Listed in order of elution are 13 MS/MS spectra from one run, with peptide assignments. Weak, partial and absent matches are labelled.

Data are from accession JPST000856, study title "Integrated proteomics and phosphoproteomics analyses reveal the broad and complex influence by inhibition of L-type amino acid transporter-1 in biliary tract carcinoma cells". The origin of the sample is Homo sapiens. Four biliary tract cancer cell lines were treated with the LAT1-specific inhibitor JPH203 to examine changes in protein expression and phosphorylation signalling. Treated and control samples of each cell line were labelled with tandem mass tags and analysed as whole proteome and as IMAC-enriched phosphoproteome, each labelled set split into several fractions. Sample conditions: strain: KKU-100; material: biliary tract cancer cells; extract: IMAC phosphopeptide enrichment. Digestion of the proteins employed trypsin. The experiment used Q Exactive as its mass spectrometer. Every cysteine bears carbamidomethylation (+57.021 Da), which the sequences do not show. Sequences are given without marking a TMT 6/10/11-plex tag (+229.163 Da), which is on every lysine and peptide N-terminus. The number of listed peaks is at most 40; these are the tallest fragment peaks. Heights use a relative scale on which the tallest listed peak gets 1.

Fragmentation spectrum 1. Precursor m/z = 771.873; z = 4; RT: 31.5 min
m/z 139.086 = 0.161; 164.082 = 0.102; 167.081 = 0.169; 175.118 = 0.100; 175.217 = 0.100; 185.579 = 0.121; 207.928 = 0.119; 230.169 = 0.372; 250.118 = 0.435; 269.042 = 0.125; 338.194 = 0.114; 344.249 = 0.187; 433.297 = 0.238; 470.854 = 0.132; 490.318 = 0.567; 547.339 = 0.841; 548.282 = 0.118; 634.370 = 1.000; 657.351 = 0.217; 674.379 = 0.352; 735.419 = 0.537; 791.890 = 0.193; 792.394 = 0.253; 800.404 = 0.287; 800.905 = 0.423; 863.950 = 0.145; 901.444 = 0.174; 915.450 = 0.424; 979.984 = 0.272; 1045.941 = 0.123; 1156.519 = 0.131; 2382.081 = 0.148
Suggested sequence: RSSNPPARSQSSDTEQQS[Phospho]PTSGGGK [very likely, 85%]; or another sequence or form [long shot, 15%]
Theoretical neutral mass: 3083.4675 Da | Intensity explained: 66% | Bonds covered: 8 of 24 | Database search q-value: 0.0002 | Protein's organism: Homo sapiens
Labelled peaks: y5+ = 634.370 | y4+ = 547.339 | y3+ = 490.318 | y6+ = 735.419 | b15++ = 915.450 | b13++ iso1 = 800.905 | tag ion = 230.169 | b4+ = 674.379 | b13++ = 800.404 | b13-NH3++ iso1 = 792.394 | y2+ = 433.297 | b4-NH3+ = 657.351 | b13-NH3++ = 791.890

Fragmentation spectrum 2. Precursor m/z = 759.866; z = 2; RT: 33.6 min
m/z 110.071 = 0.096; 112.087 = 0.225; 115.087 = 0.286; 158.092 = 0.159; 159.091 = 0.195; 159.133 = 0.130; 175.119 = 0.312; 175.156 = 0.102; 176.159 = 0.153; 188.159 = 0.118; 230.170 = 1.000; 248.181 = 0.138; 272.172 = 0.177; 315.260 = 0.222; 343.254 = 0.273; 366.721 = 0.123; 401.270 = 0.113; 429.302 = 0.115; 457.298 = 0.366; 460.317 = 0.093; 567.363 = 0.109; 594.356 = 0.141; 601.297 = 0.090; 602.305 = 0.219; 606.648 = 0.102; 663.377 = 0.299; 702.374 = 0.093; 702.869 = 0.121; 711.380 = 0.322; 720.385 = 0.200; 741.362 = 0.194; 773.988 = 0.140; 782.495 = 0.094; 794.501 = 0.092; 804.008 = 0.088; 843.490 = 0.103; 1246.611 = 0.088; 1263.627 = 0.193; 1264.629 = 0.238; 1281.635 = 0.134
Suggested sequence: LNHS[Phospho]PPQSSSR [likely, 75%]; or LNHSPPQSSS[Phospho]R [long shot, 10%]; or LNHSPPQS[Phospho]SSR [long shot, 10%]; or LNHSPPQSS[Phospho]SR [long shot, 5%]
Protein's organism: Homo sapiens
Labelled peaks (best match): tag ion = 230.170 | b2+ = 457.298 | y1+ = 175.119 | b4-H3PO4+ = 663.377 | b1+ = 343.254 | imm(R-NH3) = 112.087 | a1+ = 315.260 | y7-NH3+ = 741.362 | y1-NH3+ = 158.092 | b3+ = 594.356 | a2+ = 429.302 | imm(H) = 110.071

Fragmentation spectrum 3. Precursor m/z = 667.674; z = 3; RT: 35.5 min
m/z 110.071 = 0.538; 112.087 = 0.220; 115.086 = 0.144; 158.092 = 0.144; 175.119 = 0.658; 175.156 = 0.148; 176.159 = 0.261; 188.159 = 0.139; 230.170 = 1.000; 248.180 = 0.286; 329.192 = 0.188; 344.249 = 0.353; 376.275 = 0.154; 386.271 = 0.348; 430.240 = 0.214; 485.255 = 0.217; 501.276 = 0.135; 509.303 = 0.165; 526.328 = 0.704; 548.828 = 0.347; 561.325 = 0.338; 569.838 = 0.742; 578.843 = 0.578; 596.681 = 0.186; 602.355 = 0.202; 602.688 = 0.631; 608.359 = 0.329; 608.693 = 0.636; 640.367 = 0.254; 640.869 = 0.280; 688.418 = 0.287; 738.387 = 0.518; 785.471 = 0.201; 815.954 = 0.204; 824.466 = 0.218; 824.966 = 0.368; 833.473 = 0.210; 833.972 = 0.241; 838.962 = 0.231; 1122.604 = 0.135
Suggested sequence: RAS[Phospho]PSKPAS[Phospho]APASR [likely, 80%]; or RAS[Phospho]PS[Phospho]KPASAPASR [long shot, 5%]; or another sequence or form [long shot, 15%]
Protein's organism: Homo sapiens
Labelled peaks (best match): tag ion = 230.170 | b3-H3PO4+ = 526.328 | y1+ = 175.119 | y8-H3PO4+ = 738.387 | b1+ = 386.271 | y11-H3PO4++ iso1 = 640.869 | y11-H3PO4++ = 640.367 | imm(R-NH3) = 112.087 | y4+ = 430.240 | y1-NH3+ = 158.092 | y5+ = 501.276

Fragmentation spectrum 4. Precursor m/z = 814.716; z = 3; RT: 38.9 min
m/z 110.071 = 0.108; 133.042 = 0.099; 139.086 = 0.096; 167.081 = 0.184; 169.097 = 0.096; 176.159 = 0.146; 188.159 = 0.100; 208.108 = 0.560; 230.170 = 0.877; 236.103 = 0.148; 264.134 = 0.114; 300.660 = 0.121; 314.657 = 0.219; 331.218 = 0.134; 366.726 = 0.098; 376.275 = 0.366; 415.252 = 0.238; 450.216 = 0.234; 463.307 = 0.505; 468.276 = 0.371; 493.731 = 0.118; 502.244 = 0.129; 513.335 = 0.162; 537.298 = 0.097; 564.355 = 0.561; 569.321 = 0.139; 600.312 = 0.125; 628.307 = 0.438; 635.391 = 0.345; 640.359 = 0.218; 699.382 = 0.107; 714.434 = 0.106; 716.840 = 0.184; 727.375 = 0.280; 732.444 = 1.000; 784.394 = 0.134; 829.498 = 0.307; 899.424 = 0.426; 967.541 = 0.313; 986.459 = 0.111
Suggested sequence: THCVGDSQSSASS[Phospho]PPATSK [likely, 65%]; or THCVGDSQS[Phospho]SASSPPATSK [long shot, 10%]; or THCVGDSQSSAS[Phospho]SPPATSK [long shot, 10%]; or THCVGDSQSS[Phospho]ASSPPATSK [long shot, 10%]
Protein's organism: Homo sapiens
Labelled peaks (best match): y5+ = 732.444 | tag ion = 230.170 | y3+ = 564.355 | y2+ = 463.307 | b3+ = 628.307 | b6+ = 899.424 | b2+ = 468.276 | y1+ = 376.275 | y4+ = 635.391 | y6+ = 829.498 | b4+ = 727.375 | y6++ = 415.252 | b6++ = 450.216 | b3++ = 314.657 | b1+ = 331.218 | b5+ = 784.394 | a3+ = 600.312 | b7++ = 493.731 | b7+ = 986.459 | imm(H) = 110.071 | a4+ = 699.382 | y5-H2O+ = 714.434 | imm(C(cam)) = 133.042 | y5++ = 366.726 | internal PA = 169.097

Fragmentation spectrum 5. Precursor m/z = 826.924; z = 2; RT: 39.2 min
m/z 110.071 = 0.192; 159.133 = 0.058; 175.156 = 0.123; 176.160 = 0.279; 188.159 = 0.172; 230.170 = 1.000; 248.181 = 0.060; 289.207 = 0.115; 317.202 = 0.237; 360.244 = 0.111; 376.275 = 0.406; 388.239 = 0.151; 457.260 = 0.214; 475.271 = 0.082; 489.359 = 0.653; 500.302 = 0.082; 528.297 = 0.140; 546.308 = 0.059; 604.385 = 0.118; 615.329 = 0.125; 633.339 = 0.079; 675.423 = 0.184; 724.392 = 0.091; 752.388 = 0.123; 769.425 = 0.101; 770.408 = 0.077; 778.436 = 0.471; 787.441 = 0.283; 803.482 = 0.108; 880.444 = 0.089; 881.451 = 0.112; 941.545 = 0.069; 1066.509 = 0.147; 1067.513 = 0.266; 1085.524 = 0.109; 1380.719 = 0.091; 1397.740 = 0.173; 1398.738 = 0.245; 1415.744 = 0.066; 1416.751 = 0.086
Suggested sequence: SASAS[Phospho]HQADIK [near certain, 98%]
Theoretical neutral mass: 1651.8336 Da | Intensity explained: 58% | Bonds covered: 9 of 10 | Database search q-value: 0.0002 | Protein's organism: Homo sapiens
Labelled peaks: tag ion = 230.170 | y2+ = 489.359 | y1+ = 376.275 | b1+ = 317.202 | b3-H2O+ = 457.260 | imm(H) = 110.071 | y4+ = 675.423 | b2+ = 388.239 | b9-H3PO4+ = 1066.509 | b4-H2O+ = 528.297 | b5-H3PO4+ = 615.329 | b6-H3PO4+ = 752.388 | y3+ = 604.385 | a1+ = 289.207 | a2+ = 360.244 | y5+ = 803.482 | b7-H3PO4+ = 880.444 | b3+ = 475.271 | b4+ = 546.308

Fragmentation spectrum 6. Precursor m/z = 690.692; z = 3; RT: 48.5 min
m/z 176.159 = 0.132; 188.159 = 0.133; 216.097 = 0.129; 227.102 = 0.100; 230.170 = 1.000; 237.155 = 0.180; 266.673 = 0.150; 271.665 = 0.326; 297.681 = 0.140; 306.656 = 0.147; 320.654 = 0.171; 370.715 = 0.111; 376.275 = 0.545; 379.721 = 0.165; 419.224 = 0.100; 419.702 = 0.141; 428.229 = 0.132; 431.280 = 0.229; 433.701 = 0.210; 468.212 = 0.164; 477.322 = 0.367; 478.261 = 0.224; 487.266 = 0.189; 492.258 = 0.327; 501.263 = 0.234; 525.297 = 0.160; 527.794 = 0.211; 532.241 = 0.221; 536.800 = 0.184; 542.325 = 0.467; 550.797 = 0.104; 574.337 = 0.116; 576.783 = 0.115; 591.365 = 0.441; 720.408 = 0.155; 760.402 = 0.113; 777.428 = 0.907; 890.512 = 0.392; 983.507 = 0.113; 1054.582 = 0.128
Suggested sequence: SRS[Phospho]PESQVIGENTK [very likely, 90%]; or S[Phospho]RSPESQVIGENTK [long shot, 5%]
Theoretical neutral mass: 2069.0560 Da | Intensity explained: 69% | Bonds covered: 9 of 13 | Protein's organism: Homo sapiens
Labelled peaks (best match): tag ion = 230.170 | y5+ = 777.428 | y1+ = 376.275 | b3-H3PO4+ = 542.325 | y3+ = 591.365 | y6+ = 890.512 | y2+ = 477.322 | b7-H3PO4++ = 492.258 | b3-H3PO4++ = 271.665 | b7-H2O++ = 532.241 | b5++ = 433.701 | b2++ = 237.155 | b3++ = 320.654 | b6-H2O++ = 468.212 | y4+ = 720.408 | b6-H3PO4++ = 428.229 | internal SQ = 216.097 | y3-NH3+ = 574.337 | y5-NH3+ = 760.402 | b7-H3PO4+ = 983.507 | internal PE = 227.102

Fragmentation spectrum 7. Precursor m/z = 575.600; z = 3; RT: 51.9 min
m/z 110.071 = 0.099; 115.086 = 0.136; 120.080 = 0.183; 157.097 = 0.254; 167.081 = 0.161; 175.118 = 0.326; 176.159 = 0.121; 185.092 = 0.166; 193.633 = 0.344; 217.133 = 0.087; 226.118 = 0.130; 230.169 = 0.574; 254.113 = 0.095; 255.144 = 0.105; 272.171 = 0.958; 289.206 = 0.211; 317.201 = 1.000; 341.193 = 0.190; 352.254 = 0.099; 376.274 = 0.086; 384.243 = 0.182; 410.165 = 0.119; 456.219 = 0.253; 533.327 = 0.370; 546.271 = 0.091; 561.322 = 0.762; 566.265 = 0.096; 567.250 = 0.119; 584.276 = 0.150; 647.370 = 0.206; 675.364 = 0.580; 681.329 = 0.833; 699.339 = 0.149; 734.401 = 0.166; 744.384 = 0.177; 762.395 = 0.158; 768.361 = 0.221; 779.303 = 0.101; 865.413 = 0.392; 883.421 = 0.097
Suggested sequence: SPFNSPSPQDS[Phospho]PR [near certain, 99%]
Theoretical neutral mass: 1723.7770 Da | Intensity explained: 82% | Bonds covered: 7 of 12 | Protein's organism: Homo sapiens
Labelled peaks: b1+ = 317.201 | y2+ = 272.171 | y6-H3PO4+ = 681.329 | b3+ = 561.322 | b4+ = 675.364 | tag ion = 230.169 | y8-H3PO4+ = 865.413 | a3+ = 533.327 | y1+ = 175.118 | internal SP-CO = 157.097 | y4-H3PO4+ = 456.219 | y7-H3PO4+ = 768.361 | a1+ = 289.206 | a4+ = 647.370 | y3-H3PO4+ = 341.193 | imm(F) = 120.080 | b5-H2O+ = 744.384 | a5+ = 734.401 | internal SP = 185.092 | internal SP-H2O = 167.081 | b5+ = 762.395 | y5-H3PO4+ = 584.276 | internal PQ = 226.118 | y2-NH3+ = 255.144 | y6+ = 779.303

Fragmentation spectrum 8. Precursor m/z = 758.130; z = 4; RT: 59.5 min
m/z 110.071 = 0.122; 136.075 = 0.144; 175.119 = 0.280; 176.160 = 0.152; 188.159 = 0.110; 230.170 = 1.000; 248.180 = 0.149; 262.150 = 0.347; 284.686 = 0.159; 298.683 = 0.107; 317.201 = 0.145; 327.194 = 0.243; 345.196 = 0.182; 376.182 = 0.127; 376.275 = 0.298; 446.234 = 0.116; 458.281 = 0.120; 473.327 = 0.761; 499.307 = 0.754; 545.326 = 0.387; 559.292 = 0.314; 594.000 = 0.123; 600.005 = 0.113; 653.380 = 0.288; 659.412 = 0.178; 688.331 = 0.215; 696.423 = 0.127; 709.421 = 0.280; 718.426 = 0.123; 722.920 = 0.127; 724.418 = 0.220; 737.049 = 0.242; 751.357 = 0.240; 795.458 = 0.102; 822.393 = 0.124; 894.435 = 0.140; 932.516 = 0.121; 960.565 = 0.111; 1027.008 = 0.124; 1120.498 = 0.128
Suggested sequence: SLS[Phospho]PGAASSSSGDGDGKEGLEEPK [very likely, 90%]
Theoretical neutral mass: 3028.4847 Da | Intensity explained: 44% | Bonds covered: 6 of 23 | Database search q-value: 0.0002 | Protein's organism: Homo sapiens
Labelled peaks: tag ion = 230.170 | y2+ = 473.327 | b3-H3PO4+ = 499.307 | y1+ = 376.275 | b5-H3PO4+ = 653.380 | b5+ = 751.357 | b6-H3PO4+ = 724.418 | b1+ = 317.201 | y9++ = 722.920 | b6+ = 822.393 | b7-H3PO4+ = 795.458

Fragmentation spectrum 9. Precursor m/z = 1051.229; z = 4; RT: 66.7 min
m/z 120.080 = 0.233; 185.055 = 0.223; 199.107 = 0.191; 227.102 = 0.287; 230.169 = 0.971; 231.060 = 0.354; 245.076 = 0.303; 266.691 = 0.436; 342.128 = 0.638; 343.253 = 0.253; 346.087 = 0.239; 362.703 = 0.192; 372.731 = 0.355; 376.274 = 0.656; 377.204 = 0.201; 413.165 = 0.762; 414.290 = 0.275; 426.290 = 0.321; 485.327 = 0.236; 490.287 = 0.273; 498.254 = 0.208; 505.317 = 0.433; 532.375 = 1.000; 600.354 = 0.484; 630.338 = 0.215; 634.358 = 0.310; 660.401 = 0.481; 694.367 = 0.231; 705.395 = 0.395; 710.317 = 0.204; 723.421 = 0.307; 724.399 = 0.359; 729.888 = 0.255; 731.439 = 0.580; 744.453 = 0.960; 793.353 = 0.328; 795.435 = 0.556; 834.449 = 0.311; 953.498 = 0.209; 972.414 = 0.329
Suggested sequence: M[Oxidation]LPHAPGVQM[Oxidation]QAIPEDAIPEES[Phospho]GDEDEDDPDKR [toss-up, 60%]; or another sequence or form [toss-up, 40%]
Labelled peaks: y2+ = 532.375 | tag ion = 230.169 | y4+ = 744.453 | internal PEDA = 413.165 | internal PED = 342.128 | b5-CH4SO+ = 731.439 | b5+ = 795.435 | b4-CH4SO+ = 660.401 | y2++ = 266.691 | b4+ = 724.399 | y4++ = 372.731 | y15-H3PO4++ = 972.414 | b2-CH4SO+ = 426.290 | b2+ = 490.287 | b1+ = 377.204 | b4++ = 362.703

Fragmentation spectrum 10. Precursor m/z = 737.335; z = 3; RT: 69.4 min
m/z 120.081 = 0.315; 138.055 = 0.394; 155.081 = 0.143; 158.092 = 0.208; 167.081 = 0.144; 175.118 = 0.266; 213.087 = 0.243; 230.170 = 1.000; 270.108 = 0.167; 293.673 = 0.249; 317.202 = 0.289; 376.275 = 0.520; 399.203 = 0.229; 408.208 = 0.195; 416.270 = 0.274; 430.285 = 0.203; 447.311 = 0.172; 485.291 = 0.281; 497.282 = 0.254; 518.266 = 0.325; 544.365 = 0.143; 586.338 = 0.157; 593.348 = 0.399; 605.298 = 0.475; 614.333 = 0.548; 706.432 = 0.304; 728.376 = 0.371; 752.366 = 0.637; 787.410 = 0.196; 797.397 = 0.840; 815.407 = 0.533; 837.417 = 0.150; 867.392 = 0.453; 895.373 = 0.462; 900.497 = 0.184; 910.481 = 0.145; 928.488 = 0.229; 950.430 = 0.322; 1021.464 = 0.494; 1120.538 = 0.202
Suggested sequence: SVS[Phospho]ENSLVAM[Oxidation]DFSGQTGR [near certain, 99%]
Theoretical neutral mass: 2208.9925 Da | Intensity explained: 59% | Bonds covered: 7 of 17 | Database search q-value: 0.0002 | Protein's organism: Homo sapiens
Labelled peaks: tag ion = 230.170 | y7+ = 752.366 | b4-H3PO4+ = 614.333 | b6-H3PO4+ = 815.407 | y10-CH4SO+ = 1021.464 | y6+ = 605.298 | b6-H2O+ = 895.373 | y8+ = 867.392 | b5-H3PO4+ = 728.376 | y5+ = 518.266 | y9-CH4SO+ = 950.430 | imm(F) = 120.081 | b1+ = 317.202 | b3-H3PO4+ = 485.291 | b2+ = 416.270 | y1+ = 175.118 | b7-H3PO4+ = 928.488 | y1-NH3+ = 158.092 | y11-CH4SO+ = 1120.538

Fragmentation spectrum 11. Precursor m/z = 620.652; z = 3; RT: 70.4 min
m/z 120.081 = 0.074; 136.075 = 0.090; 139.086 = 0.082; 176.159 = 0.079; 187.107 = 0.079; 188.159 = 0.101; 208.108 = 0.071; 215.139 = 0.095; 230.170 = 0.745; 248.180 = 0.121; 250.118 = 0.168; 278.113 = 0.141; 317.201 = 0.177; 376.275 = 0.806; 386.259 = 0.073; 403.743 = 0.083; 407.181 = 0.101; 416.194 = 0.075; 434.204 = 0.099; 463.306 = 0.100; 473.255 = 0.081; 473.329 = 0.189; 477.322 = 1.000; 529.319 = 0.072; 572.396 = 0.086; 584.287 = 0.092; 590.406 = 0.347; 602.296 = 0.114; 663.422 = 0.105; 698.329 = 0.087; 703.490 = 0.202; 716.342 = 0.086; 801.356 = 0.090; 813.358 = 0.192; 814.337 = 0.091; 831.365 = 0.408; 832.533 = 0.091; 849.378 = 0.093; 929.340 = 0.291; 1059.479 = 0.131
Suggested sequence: SSS[Phospho]ENDVELLTK [toss-up, 55%]; or SS[Phospho]SENDVELLTK [toss-up, 40%]
Protein's organism: Homo sapiens
Labelled peaks (best match): y2+ = 477.322 | y1+ = 376.275 | tag ion = 230.170 | b6-H3PO4+ = 831.365 | y3+ = 590.406 | b6+ = 929.340 | y4+ = 703.490 | b1+ = 317.201 | b8-H3PO4+ = 1059.479 | b4-H3PO4+ = 602.296 | internal LT = 215.139 | y5+ = 832.533 | y3-H2O+ = 572.396 | b5-H3PO4+ = 716.342 | b3-H3PO4+ = 473.255

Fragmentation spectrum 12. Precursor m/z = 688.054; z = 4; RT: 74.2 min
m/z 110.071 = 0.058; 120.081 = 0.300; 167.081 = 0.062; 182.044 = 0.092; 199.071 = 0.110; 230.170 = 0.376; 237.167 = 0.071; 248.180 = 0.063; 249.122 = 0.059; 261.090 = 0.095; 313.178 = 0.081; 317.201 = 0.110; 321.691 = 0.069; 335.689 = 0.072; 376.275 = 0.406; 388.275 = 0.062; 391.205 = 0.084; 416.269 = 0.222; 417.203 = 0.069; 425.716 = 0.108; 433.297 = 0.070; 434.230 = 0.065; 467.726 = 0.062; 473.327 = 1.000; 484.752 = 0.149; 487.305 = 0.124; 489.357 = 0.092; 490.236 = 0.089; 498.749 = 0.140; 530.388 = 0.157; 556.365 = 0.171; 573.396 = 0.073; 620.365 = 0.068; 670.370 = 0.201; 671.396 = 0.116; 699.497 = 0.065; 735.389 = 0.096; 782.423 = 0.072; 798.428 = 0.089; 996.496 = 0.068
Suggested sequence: SVAS[Phospho]NQS[Phospho]EMEFSSLQDM[Oxidation]PK [toss-up, 50%]; or SVAS[Phospho]NQSEMEFS[Phospho]SLQDM[Oxidation]PK [long shot, 25%]; or SVAS[Phospho]NQSEMEFSS[Phospho]LQDM[Oxidation]PK [long shot, 20%]
Protein's organism: Homo sapiens
Labelled peaks (best match): y2+ = 473.327 | y1+ = 376.275 | tag ion = 230.170 | imm(F) = 120.081 | b2+ = 416.269 | b5-H3PO4+ = 670.370 | y3-CH4SO+ = 556.365 | b3+ = 487.305 | b1+ = 317.201 | y4+ = 735.389 | internal EM = 261.090 | b6-H3PO4+ = 798.428 | y2++ = 237.167 | y3+ = 620.365 | a2+ = 388.275

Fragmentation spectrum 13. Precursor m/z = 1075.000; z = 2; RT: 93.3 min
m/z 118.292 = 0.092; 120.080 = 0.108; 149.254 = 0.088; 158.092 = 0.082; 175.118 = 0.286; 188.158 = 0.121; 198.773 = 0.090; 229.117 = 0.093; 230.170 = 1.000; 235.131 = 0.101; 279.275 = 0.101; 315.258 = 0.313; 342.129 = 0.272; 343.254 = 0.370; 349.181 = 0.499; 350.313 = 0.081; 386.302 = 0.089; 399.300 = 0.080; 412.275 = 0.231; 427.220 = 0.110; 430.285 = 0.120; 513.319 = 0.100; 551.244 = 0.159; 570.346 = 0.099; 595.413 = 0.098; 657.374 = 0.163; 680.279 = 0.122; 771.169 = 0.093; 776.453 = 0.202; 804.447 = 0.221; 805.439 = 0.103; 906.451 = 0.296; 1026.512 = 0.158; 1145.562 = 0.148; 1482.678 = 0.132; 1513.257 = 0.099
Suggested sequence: LST[Phospho]GSFPEDLLESDSSR [toss-up, 50%]; or LSTGS[Phospho]FPEDLLESDSSR [toss-up, 40%]; or LS[Phospho]TGSFPEDLLESDSSR [long shot, 10%]
Protein's organism: Homo sapiens
Labelled peaks (best match): tag ion = 230.170 | y3+ = 349.181 | b1+ = 343.254 | a1+ = 315.258 | y8+ = 906.451 | y1+ = 175.118 | internal PED = 342.129 | b2-H2O+ = 412.275 | b6-H3PO4+ = 804.447 | b5-H3PO4+ = 657.374 | y5+ = 551.244 | b9-H3PO4+ = 1145.562 | y6+ = 680.279 | b2+ = 430.285 | imm(F) = 120.080 | b3-H3PO4+ = 513.319 | b4-H3PO4+ = 570.346 | internal DL = 229.117 | y1-NH3+ = 158.092